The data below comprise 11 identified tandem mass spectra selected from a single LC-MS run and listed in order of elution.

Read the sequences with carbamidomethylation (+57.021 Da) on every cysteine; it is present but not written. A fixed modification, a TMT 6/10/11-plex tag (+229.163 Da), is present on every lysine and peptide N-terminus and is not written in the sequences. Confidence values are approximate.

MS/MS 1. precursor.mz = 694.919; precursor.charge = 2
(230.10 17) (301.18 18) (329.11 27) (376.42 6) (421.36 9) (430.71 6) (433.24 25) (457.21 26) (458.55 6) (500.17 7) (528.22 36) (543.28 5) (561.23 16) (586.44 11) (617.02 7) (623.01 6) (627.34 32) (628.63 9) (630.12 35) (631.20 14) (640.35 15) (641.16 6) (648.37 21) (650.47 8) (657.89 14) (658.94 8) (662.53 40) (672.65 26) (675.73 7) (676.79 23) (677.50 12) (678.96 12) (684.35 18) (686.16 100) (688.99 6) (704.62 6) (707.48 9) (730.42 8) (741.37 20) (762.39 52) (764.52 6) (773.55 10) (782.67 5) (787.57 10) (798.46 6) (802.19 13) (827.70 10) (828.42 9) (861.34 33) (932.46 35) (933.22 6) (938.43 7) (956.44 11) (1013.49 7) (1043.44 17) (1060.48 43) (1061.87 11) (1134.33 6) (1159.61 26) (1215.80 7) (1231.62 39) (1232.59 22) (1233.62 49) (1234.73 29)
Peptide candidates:
- VQAVNSQGK [0.99]
Molecular formula: C54[13C]8H107N15[15N]2O18
Intensity explained: 48%
Order taken from the database: none
Fragment assignments: 301.18 -> a1 | 329.11 -> b1 | 433.24 -> y2 | 457.21 -> b2 | 500.17 -> a3 | 528.22 -> b3 | 543.28 -> y3-H2O | 561.23 -> y3 | 627.34 -> b4 | 648.37 -> y4 | 686.16 -> parent-H2O^2 | 741.37 -> b5 | 762.39 -> y5 | 828.42 -> b6 | 861.34 -> y6 | 932.46 -> y7 | 938.43 -> b7-H2O | 956.44 -> b7 | 1013.49 -> b8 | 1043.44 -> y8-NH3 | 1060.48 -> y8

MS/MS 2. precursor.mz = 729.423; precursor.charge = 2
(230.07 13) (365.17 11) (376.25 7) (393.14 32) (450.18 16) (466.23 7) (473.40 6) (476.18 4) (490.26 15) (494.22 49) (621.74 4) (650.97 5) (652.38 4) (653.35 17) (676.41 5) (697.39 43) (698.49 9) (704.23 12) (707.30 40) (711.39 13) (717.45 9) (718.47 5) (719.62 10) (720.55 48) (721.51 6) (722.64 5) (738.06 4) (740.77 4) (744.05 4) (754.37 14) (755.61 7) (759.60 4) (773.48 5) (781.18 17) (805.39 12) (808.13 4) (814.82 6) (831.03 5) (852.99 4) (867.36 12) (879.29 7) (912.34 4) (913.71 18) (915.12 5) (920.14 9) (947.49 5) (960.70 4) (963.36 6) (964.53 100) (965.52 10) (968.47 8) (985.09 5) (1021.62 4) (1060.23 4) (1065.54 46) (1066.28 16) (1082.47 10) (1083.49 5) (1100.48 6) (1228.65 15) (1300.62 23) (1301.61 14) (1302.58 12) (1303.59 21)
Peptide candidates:
- YTPLTYNK [0.99]
Molecular formula: C63[13C]8H110N12[15N]2O18
Intensity explained: 50%
Order taken from the database: none
Fragment assignments: 365.17 -> a1 | 376.25 -> y1 | 393.14 -> b1 | 466.23 -> a2 | 476.18 -> b2-H2O | 490.26 -> y2 | 494.22 -> b2 | 653.35 -> y3 | 676.41 -> a4 | 704.23 -> b4 | 720.55 -> parent-H2O^2 | 754.37 -> y4 | 805.39 -> b5 | 867.36 -> y5 | 947.49 -> y6-NH3 | 964.53 -> y6 | 965.52 -> y6 iso1 | 968.47 -> b6 | 1065.54 -> y7 | 1082.47 -> b7 | 1083.49 -> b7 iso1

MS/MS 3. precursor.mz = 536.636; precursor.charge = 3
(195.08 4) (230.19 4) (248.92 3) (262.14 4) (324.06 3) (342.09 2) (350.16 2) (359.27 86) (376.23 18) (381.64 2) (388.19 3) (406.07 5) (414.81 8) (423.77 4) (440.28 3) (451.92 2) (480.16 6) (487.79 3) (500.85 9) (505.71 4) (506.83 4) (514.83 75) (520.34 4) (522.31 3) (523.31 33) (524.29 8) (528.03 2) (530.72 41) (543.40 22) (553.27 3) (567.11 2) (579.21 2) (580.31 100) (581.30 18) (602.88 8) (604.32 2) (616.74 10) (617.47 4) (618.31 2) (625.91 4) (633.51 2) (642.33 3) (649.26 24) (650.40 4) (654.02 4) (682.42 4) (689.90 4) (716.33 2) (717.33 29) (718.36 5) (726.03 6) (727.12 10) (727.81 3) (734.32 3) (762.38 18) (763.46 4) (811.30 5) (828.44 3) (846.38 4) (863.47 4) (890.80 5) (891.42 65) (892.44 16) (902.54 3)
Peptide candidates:
- M[Oxidation]GQSLQEGRK [0.99]
Molecular formula: C61[13C]8H120N18[15N]2O21S
Intensity explained: 28%
Order taken from the database: M1-S4, Q6-R9
Fragment assignments: 376.23 -> y1 | 381.64 -> b5^2 | 414.81 -> y5-H2O^2 | 423.77 -> y5^2 | 514.83 -> y7-H2O^2 | 530.72 -> parent-H2O^3 | 616.74 -> b9^2 or y9^2 | 649.26 -> b4 | 650.40 -> b4 iso1 | 762.38 -> b5 | 763.46 -> b5 iso1 | 846.38 -> y5

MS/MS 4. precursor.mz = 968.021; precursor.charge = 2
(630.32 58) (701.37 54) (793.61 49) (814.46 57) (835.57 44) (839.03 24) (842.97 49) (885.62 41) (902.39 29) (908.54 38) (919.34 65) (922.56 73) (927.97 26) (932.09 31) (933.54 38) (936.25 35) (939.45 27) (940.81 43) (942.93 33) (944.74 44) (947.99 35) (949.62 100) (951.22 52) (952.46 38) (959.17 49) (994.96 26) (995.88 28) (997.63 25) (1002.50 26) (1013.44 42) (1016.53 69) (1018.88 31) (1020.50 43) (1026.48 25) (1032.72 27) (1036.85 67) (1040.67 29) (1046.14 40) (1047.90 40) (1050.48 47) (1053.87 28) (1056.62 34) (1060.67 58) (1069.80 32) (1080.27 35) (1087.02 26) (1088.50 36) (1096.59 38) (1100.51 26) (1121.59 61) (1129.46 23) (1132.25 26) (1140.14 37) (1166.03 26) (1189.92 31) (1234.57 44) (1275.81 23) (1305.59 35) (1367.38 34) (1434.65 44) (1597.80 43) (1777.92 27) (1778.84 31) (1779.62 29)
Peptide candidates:
- GLTEALAQSSASLNSTR [0.90]
Molecular formula: C77[13C]4H140N23[15N]O30
Intensity explained: 25%
Order taken from the database: G1-T3, S10-R17
Fragment assignments: 630.32 -> b4 | 701.37 -> b5 | 814.46 -> b6 | 835.57 -> y8 | 885.62 -> b7 | 922.56 -> y9 | 959.17 -> parent-H2O^2 | 1050.48 -> y10 | 1100.51 -> b9 | 1121.59 -> y11 | 1234.57 -> y12 | 1305.59 -> y13 | 1434.65 -> y14

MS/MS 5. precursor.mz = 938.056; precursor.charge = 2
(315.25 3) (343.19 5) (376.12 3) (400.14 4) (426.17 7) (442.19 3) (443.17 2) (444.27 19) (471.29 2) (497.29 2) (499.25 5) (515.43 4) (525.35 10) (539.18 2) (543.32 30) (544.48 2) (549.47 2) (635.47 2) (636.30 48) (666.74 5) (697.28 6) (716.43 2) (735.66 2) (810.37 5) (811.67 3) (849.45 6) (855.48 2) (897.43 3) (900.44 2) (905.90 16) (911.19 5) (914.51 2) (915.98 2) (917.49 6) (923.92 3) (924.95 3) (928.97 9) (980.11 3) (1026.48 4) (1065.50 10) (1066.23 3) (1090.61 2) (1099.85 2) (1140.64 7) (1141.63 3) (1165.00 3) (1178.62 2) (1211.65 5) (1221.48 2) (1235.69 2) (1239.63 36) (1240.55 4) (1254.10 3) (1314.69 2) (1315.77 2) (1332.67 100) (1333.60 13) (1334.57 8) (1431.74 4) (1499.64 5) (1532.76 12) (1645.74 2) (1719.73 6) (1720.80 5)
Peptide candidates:
- LTVPGLSENVPYK [0.99]
Molecular formula: C81[13C]8H145N17[15N]2O24
Intensity explained: 78%
Order taken from the database: none
Fragment assignments: 315.25 -> a1 | 343.19 -> b1 | 376.12 -> y1 | 426.17 -> b2-H2O | 444.27 -> b2 | 515.43 -> a3 | 525.35 -> b3-H2O | 539.18 -> y2 | 543.32 -> b3 | 544.48 -> b3 iso1 | 636.30 -> y3 | 666.74 -> y10^2 | 697.28 -> b5 | 716.43 -> y11^2 | 810.37 -> b6 | 849.45 -> y5 | 897.43 -> b7 | 928.97 -> parent-H2O^2 | 1026.48 -> b8 | 1065.50 -> y7 | 1140.64 -> b9 | 1141.63 -> b9 iso1 | 1178.62 -> y8 | 1211.65 -> a10 | 1235.69 -> y9 | 1239.63 -> b10 | 1240.55 -> b10 iso1 | 1314.69 -> y10-H2O | 1315.77 -> y10-H2O iso1 | 1332.67 -> y10 | 1333.60 -> y10 iso1 | 1431.74 -> y11 | 1499.64 -> b12 | 1532.76 -> y12

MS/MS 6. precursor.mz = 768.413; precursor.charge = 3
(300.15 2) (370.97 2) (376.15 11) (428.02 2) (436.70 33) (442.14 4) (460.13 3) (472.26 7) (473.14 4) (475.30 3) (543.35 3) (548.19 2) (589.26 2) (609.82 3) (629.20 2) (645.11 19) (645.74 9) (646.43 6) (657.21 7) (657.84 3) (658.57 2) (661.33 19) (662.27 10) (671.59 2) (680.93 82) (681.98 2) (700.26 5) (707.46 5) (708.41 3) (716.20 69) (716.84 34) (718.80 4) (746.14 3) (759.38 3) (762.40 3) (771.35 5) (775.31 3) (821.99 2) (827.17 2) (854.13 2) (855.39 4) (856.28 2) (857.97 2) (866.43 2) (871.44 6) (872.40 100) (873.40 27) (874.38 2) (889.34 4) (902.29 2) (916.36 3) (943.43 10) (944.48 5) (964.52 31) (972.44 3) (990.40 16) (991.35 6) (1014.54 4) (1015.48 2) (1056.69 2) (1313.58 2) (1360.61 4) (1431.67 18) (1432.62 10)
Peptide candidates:
- GGGFLPMTPMAAAPEGNVK [0.99]
Molecular formula: C97[13C]8H169N23[15N]2O28S2
Intensity explained: 83%
Order taken from the database: G1-F4, P6-M7, P9-M10
Fragment assignments: 376.15 -> y1 | 436.70 -> y6^2 | 472.26 -> y7^2 | 475.30 -> y2 | 543.35 -> y9^2 | 548.19 -> b4 | 589.26 -> y3 | 609.82 -> b10^2 | 645.11 -> b11^2 | 646.43 -> y4 | 657.21 -> y11^2 | 661.33 -> b5 | 662.27 -> b5 iso1 | 680.93 -> b12^2 | 707.46 -> b13-H2O^2 | 716.20 -> b13^2 | 775.31 -> y5 | 821.99 -> y14^2 | 855.39 -> y6-NH3 | 856.28 -> y6-NH3 iso1 | 857.97 -> b16^2 | 871.44 -> b7-H2O | 872.40 -> y6 | 873.40 -> y6 iso1 | 889.34 -> b7 | 943.43 -> y7 | 944.48 -> y7 iso1 | 964.52 -> b18^2 | 972.44 -> b8-H2O | 990.40 -> b8 | 991.35 -> b8 iso1 | 1014.54 -> y8 | 1015.48 -> y8 iso1 | 1313.58 -> y11 | 1360.61 -> b12 | 1431.67 -> b13 | 1432.62 -> b13 iso1

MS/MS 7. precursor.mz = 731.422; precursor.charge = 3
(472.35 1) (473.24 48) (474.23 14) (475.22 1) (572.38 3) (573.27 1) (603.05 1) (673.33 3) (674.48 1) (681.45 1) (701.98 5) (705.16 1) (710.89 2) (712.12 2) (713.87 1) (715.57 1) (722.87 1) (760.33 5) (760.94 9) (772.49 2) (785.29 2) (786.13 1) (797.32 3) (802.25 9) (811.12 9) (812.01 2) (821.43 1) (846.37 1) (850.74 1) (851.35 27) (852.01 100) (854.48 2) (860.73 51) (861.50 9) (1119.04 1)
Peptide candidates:
- ITFTPSSGIASEVTVPK [0.90]
Molecular formula: C94[13C]8H168N20[15N]2O30
Intensity explained: 52%
Order taken from the database: I1-E12, P16-K17
Fragment assignments: 473.24 -> y2 | 474.23 -> y2 iso1 | 572.38 -> y3 | 573.27 -> y3 iso1 | 673.33 -> y4 | 674.48 -> y4 iso1 | 701.98 -> b12-H2O^2 | 710.89 -> b12^2 | 760.33 -> b13^2 | 811.12 -> b14^2 | 851.35 -> b15-H2O^2 | 860.73 -> b15^2

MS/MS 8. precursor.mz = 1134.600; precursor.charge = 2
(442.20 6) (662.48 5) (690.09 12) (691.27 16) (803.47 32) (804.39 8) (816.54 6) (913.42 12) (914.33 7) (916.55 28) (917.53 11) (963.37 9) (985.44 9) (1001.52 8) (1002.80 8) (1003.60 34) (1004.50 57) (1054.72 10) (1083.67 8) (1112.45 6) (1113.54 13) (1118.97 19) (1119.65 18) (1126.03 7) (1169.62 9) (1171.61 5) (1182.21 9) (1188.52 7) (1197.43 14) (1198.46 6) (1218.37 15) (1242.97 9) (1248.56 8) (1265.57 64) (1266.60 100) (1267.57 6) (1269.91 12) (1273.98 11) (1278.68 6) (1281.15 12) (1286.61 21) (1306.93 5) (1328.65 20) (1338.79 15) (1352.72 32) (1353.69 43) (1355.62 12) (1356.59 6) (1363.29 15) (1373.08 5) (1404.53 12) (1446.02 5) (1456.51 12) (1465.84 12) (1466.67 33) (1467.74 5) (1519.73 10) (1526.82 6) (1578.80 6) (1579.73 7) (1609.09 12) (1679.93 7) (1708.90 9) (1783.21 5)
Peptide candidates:
- SPFEIISPPASPPEMVGQR [0.90]
Molecular formula: C99[13C]4H163N24[15N]O30S
Intensity explained: 33%
Order taken from the database: S1-E4, P8-S11, P13-R19
Fragment assignments: 442.20 -> y4-NH3 | 662.48 -> a4 | 803.47 -> b5 | 804.39 -> b5 iso1 | 816.54 -> y7 | 913.42 -> y8 | 914.33 -> y8 iso1 | 916.55 -> b6 | 917.53 -> b6 iso1 | 985.44 -> b7-H2O | 1003.60 -> b7 | 1169.62 -> a9 | 1248.56 -> y12-NH3 | 1265.57 -> y12 | 1352.72 -> y13 | 1355.62 -> b11 | 1356.59 -> b11 iso1 | 1465.84 -> y14 | 1578.80 -> y15 | 1579.73 -> y15 iso1

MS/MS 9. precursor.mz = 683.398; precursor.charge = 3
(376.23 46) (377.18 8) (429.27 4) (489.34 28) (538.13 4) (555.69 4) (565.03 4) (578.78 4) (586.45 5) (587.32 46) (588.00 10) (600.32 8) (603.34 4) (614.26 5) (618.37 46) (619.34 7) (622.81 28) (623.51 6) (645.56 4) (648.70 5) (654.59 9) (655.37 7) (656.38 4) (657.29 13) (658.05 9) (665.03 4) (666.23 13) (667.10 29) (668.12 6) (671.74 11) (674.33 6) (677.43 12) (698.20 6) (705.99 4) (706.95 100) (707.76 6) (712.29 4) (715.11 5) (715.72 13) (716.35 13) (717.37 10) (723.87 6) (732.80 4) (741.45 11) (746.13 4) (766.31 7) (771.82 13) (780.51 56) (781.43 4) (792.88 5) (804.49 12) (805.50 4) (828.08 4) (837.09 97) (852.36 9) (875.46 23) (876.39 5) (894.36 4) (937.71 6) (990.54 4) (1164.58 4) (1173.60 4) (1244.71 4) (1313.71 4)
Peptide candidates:
- GAVFEGLGNVASVELK [0.90]
Molecular formula: C87[13C]8H156N20[15N]2O27
Intensity explained: 68%
Order taken from the database: G1-V10
Fragment assignments: 376.23 -> y1 | 377.18 -> y1 iso1 | 429.27 -> a3 | 489.34 -> y2 | 587.32 -> b10^2 | 600.32 -> y3-H2O | 618.37 -> y3 | 619.34 -> y3 iso1 | 622.81 -> b11^2 | 657.29 -> b12-H2O^2 | 666.23 -> b12^2 | 677.43 -> parent-H2O^3 | 706.95 -> b13-H2O^2 | 715.72 -> b13^2 | 780.51 -> b14^2 | 804.49 -> y5 | 805.50 -> y5 iso1 | 837.09 -> b15^2 | 875.46 -> y6 | 876.39 -> y6 iso1 | 1173.60 -> b10 | 1244.71 -> b11 | 1313.71 -> b12-H2O

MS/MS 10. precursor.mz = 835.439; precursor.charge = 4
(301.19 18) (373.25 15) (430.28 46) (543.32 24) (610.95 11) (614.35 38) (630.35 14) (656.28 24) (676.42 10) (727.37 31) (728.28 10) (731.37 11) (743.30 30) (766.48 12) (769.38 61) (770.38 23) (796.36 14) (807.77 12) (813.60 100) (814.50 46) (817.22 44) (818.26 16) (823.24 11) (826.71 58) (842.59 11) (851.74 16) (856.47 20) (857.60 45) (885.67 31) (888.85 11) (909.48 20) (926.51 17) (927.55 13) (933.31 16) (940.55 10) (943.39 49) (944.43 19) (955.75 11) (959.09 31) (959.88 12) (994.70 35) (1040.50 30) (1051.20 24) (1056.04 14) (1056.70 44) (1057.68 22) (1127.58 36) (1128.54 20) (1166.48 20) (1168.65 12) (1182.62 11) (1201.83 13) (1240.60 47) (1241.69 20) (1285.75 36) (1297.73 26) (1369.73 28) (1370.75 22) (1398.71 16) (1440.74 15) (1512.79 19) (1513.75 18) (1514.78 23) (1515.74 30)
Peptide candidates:
- ESPLLPAATELAFHTVNCSALNAEELRR [0.90]
Molecular formula: C142[13C]4H237N40[15N]O46S
Intensity explained: 29%
Order taken from the database: E1-P3, P6-A7, T9-E10, V16-R28
Fragment assignments: 543.32 -> b3 | 656.28 -> b4 | 766.48 -> y13^2 | 769.38 -> b5 | 770.38 -> b5 iso1 | 817.22 -> y14^2 | 857.60 -> y23^3 | 885.67 -> y15^2 | 909.48 -> a7 | 959.09 -> y16^2 | 994.70 -> y17^2 | 1051.20 -> y18^2 | 1166.48 -> y20^2 | 1201.83 -> y21^2 | 1285.75 -> y23^2 | 1398.71 -> y25^2

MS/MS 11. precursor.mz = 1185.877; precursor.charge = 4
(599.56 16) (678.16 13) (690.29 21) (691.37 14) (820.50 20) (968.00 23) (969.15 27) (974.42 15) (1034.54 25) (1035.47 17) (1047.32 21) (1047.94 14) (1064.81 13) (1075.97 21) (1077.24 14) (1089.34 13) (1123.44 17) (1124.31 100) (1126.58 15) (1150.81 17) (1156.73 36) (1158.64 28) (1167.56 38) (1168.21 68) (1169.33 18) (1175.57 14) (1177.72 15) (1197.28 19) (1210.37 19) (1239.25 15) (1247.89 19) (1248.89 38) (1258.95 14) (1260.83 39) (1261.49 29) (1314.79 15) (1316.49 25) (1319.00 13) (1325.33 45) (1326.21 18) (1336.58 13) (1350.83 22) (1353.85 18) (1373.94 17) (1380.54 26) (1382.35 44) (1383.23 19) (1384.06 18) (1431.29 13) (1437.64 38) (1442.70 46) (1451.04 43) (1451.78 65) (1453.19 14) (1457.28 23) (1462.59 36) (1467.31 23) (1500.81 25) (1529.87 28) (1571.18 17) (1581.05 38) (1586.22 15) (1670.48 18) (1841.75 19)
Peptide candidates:
- DLFSQTLYTVSVSAVHDEGESPPVTAQETTRPVPAPTNLK [0.90]
Molecular formula: C204[13C]8H337N51[15N]2O69
Intensity explained: 14%
Order taken from the database: D1-Q5, T6-L7, Y8-V15, D17-E20, S21-K40
Fragment assignments: 820.50 -> b5 | 1034.54 -> b7 | 1035.47 -> b7 iso1 | 1047.32 -> b17^2 or y28-H2O^3 | 1167.56 -> y20^2 | 1239.25 -> b21-H2O^2 | 1382.35 -> y24^2 | 1451.04 -> y25^2

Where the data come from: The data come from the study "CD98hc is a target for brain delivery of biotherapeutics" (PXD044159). Taxonomy: Homo sapiens. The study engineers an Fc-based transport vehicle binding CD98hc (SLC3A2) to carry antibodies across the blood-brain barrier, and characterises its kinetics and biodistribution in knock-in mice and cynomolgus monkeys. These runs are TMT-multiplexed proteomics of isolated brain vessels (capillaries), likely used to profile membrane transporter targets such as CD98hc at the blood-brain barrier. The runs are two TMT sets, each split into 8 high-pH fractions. Protease used: trypsin. Instrument used: Orbitrap Fusion. Fragmentation used: CID. The fragment scans are low resolution (about ±0.5 m/z).